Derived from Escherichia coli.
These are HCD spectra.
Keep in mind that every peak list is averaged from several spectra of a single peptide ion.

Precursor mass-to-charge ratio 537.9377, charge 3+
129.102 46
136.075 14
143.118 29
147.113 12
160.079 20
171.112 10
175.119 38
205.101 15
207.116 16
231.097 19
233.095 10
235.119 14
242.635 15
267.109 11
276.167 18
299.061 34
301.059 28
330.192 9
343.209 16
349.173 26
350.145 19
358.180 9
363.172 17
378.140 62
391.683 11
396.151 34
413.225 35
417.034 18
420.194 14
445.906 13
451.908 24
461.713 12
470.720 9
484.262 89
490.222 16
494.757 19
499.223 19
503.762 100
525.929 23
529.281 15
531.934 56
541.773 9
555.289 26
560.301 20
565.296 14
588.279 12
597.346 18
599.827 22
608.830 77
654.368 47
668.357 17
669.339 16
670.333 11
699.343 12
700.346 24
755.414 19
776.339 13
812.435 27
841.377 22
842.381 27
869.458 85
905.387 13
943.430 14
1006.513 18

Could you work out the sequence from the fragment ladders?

Given a precursor m/z of 537.9377 and a charge of 3+, the neutral mass equals 1610.791 Da.

The y ladder begins at 19.018 (water plus a proton) and is read from the C-terminus:
y1 175.119: +156.101 = R
y2 276.167: +101.048 = T
y3 413.225: +137.058 = H
y4 484.262: +71.037 = A
y5 597.346: +113.084 = L/I
y6 654.368: +57.022 = G
y7 755.414: +101.046 = T
y8 812.435: +57.021 = G
y9 869.458: +57.023 = G
y10 1006.513: +137.055 = H
How far from the last y ion to MH+? 605.29 = a gap, left open

Reading, N- to C-terminus: <gap 605.29>HGGTGLAHTR (unresolved stretches are given as masses). Each L may be isoleucine.

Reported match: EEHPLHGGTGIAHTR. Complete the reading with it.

605.29 Da is EEHPL, whose residues add up to 605.281.
Its calculated mass is 1610.791 Da, and the precursor gives 1610.791.

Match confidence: 99%
Fragment annotation:
internal GI-28: 143.118
internal GI: 171.112
y1: 175.119
y3(2+): 207.116
a2: 231.097
internal HP: 235.119
y4(2+): 242.635
internal EH: 267.109
y2: 276.167
b6-18(2+): 363.172
b3-18: 378.140
b7-18(2+): 391.683
b3: 396.151
y3: 413.225
b8-18(2+): 420.194
y13(3+): 451.908
b9-18(2+): 470.720
y4: 484.262
y10-18(2+): 494.757
b10-18(2+): 499.223
y10(2+): 503.762
precursor-18(3+): 531.934
y11(2+): 560.301
b5-18: 588.279
y5: 597.346
y12-18(2+): 599.827
y12(2+): 608.830
y6: 654.368
y13-18(2+): 668.357
y7: 755.414
y8: 812.435
y9: 869.458
y10: 1006.513